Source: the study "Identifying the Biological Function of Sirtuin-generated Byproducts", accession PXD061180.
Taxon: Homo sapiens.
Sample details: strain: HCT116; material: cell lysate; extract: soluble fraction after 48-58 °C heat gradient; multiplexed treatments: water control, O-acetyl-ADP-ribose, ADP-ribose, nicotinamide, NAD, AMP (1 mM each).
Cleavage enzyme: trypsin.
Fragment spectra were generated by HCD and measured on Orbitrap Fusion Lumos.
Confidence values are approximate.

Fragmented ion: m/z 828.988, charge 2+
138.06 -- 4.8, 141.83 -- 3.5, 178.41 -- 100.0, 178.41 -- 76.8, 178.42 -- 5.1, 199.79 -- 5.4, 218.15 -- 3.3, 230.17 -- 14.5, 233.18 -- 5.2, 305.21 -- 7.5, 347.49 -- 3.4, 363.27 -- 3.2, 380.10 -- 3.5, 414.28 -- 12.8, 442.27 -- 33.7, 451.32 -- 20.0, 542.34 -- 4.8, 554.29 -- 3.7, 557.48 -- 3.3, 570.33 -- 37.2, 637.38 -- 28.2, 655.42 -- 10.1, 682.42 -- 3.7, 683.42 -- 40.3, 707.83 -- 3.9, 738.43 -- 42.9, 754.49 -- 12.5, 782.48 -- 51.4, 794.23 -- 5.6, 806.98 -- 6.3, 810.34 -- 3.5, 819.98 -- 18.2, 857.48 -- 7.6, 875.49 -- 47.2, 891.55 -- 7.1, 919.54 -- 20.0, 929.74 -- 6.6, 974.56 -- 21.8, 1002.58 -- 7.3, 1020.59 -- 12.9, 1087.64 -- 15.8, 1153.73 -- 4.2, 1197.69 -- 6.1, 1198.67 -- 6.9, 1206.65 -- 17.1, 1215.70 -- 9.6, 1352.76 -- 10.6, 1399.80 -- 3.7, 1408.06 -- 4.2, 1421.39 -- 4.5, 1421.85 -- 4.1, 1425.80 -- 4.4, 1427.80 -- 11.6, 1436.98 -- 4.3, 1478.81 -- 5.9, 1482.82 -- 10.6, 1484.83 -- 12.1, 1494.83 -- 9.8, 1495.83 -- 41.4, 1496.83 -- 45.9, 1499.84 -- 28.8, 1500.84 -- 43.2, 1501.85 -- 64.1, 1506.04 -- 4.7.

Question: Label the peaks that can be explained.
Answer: whole tag at 305.21, a(1) at 414.28, b(1) at 442.27, y(1) at 451.32, a(2) at 542.34, b(2) at 570.33, y(3) at 637.38, a(3) at 655.42, b(3) at 683.42, y(4) at 738.43, a(4) at 754.49, b(4) at 782.48, prec-H2O^2 at 819.98, y(5)-H2O at 857.48, y(5) at 875.49, a(5) at 891.55, b(5) at 919.54, y(6) at 974.56, b(6)-H2O at 1002.58, b(6) at 1020.59, y(7) at 1087.64, y(8)-H2O at 1197.69, y(8)-NH3 at 1198.67, b(8) at 1206.65, y(8) at 1215.70

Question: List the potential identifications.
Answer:
1. [TMTpro]-HQLVHTGEK[TMTpro] - 90%

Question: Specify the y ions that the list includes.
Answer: y1, y3, y4, y5, y6, y7 and y8.

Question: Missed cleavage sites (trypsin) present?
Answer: No missed sites.

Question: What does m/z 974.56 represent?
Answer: Ion: y(6). m/z: 974.56. Corresponds to the last 6 residues (VHTGEK), charge 1+.